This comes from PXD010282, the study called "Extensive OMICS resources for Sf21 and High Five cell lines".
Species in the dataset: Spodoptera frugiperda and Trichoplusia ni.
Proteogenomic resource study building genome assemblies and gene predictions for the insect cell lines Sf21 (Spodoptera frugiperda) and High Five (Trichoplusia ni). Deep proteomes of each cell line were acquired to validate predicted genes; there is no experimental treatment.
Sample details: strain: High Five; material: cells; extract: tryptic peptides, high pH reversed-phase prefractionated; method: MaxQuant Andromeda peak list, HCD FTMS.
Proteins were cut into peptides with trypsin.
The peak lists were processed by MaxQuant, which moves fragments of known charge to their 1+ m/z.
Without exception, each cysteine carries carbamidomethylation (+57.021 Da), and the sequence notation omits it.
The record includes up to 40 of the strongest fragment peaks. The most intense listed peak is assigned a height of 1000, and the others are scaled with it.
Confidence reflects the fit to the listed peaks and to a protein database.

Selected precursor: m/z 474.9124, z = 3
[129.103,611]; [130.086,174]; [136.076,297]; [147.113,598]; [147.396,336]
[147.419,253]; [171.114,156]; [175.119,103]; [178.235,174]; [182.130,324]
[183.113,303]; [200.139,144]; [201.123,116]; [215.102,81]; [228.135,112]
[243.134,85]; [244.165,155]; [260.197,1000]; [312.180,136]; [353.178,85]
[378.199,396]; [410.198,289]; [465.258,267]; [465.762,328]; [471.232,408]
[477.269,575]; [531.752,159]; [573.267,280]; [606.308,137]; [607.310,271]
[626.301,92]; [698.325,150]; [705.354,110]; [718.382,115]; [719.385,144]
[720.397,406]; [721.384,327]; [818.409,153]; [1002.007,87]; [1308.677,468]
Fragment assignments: 147.113 -> y1 +K; 260.197 -> y2 +L; 718.382 -> y6; 471.232 -> b5; 705.354 -> b7 +PH; 353.178 -> b7++; 410.198 -> b8++ +N; 531.752 -> b10++ +WG; 129.103 -> y1-H2O; 130.086 -> y1-NH3; 201.123 -> y4-NH3++; 573.267 -> b11-H2O++
Top candidate: REGAGPHNWGTLK, probability 99%
Precursor mass error: -0.7 ppm
Bond coverage: 6 of 12
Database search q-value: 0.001
Precursor neutral mass: 1421.715 Da
Order taken from the database: R1-G5, P6-H7, W9-G10